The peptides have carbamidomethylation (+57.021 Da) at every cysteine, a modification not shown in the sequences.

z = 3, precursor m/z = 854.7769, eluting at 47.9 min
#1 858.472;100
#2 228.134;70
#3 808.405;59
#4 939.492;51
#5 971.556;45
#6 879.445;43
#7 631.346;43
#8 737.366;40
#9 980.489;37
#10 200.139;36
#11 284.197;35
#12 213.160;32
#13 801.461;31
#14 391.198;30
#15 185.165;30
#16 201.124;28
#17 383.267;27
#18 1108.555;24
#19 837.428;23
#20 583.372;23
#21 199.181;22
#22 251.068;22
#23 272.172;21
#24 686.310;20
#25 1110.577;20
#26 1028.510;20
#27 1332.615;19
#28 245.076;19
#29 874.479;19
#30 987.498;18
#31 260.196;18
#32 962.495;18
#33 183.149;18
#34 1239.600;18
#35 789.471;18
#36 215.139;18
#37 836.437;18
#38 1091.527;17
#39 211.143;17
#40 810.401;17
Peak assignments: 631.346 y6, 801.461 y8 +GI, 858.472 y9 +G, 971.556 y10 +L, 213.160 b2 +LV, 284.197 b3 +A, 383.267 b4 +V, 200.139 y2-H2O, 201.124 y2-NH3, 185.165 a2, 228.134 LGG internal
Suggested sequence: LVAVIGDEDTCTGFLLGGIGEINAK
P(correct): 90%
Elemental formula: C112H184N28O38S | Theoretical neutral mass: 2561.3047 Da | Mass error: +1.6 ppm | Explained intensity: 40% | Cleavages seen: 7 of 24

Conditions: The material is from Pocillopora acuta. The sample: material: whole larvae (pool of 10); time: stage 4 settler. The sample was digested using trypsin. The measurements used Q Exactive HF as the mass spectrometer and HCD for fragmentation.